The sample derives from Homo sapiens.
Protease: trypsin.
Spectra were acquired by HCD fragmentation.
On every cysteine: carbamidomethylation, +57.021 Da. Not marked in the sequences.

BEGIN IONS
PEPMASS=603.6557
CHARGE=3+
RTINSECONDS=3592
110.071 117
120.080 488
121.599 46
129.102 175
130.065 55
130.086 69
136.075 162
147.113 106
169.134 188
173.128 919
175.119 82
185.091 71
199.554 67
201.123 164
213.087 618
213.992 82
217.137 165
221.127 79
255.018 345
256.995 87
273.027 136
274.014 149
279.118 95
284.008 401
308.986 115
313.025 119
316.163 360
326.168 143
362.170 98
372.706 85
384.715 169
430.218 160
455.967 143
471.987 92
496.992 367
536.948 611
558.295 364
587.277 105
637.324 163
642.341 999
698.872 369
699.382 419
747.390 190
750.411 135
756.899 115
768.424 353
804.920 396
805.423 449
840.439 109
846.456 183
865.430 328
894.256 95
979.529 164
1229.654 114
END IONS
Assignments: 175.119 y(1) | 637.324 y(5) | 750.411 y(6) | 865.430 y(7) | 558.295 y(9)++ | 642.341 y(11)++ | 698.872 y(12)++ | 804.920 y(14)++ | 536.948 y(14)+++ | 201.123 b(2) | 747.390 y(13)-H2O++ | 173.128 a(2) | 326.168 int(LPD) | 110.071 imm H | 120.080 imm F | 805.423 y(14)++ iso1
Sequence: SLPDIPAHLN(+0.98)IFSEVR (near certain)
Theoretical neutral mass: 1807.9468 Da; Bonds covered: 8 of 15; From protein: Mediator of RNA polymerase II transcription subunit 14 (MED14, O60244); Precursor neutral mass: 1807.945 Da